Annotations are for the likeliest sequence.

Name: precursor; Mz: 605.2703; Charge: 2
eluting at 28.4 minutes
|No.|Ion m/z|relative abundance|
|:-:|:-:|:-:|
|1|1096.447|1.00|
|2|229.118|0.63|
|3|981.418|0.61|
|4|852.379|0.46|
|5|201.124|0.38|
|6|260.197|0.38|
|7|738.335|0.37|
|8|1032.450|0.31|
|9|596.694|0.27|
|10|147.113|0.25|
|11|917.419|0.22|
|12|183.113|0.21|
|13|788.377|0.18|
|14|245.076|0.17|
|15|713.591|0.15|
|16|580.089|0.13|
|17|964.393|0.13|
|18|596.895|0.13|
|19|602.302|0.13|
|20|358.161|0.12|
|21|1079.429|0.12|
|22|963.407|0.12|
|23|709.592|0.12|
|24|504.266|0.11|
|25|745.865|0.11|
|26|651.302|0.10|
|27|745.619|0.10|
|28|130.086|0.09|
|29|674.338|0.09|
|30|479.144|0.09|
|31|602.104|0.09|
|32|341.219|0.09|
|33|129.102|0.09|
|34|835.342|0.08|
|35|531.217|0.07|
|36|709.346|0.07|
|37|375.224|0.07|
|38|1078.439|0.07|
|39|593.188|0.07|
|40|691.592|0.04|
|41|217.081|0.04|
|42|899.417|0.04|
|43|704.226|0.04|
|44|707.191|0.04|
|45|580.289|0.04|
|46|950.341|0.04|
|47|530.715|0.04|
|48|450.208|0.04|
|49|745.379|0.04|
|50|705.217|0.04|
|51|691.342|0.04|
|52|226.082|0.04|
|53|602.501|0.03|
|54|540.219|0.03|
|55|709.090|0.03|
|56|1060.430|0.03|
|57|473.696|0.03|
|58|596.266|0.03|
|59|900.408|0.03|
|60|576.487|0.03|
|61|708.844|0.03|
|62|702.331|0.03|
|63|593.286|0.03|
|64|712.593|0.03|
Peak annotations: 129.102 y1-H2O, 130.086 y1-NH3, 147.113 y1, 201.124 a2, 217.081 int(DE-CO), 229.118 b2, 245.076 int(DE), 260.197 y2, 358.161 b3, 375.224 y3, 479.144 int(SM[Oxidation]ED), 504.266 y4, 540.219 y9-NH3^2, 596.266 p-H2O^2, 651.302 y5, 674.338 y6-CH4SO, 738.335 y6, 788.377 y7-CH4SO, 852.379 y7, 917.419 y8-CH4SO, 950.341 b8, 963.407 y8-H2O, 964.393 y8-NH3, 981.418 y8, 1032.450 y9-CH4SO, 1078.439 y9-H2O, 1079.429 y9-NH3, 1096.447 y9
Matches:
- IDENSM[Oxidation]EDIK 99%
Theoretical neutral mass: 1208.5231 Da | Error: +2.4 ppm | Explained intensity: 71% | Neutral mass: 1208.526 Da

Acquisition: The biological material was derived from Homo sapiens. Fragmentation: HCD.